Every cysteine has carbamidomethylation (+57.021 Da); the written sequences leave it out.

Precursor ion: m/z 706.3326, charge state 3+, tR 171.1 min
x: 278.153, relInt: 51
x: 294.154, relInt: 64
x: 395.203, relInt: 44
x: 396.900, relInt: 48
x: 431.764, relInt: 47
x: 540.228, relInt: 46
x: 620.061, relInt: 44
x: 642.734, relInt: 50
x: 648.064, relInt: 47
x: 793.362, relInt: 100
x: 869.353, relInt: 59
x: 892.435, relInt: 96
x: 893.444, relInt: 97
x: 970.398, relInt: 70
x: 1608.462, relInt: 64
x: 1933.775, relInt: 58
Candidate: (+43.01)-IHTPWDVLAATAEEMMMK
ID confidence: uncertain
Neutral mass: 2115.976 Da
Marked peaks: 278.153: y2, 540.228: y4, 869.353: y7, 970.398: y8, 294.154: b2, 395.203: b3, 793.362: b6, 892.435: b7, 893.444: b7 iso1

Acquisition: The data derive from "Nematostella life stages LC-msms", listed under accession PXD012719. The biological source of the sample is Nematostella vectensis. Protease: trypsin. The measurements used Q Exactive as the mass spectrometer and HCD for fragmentation.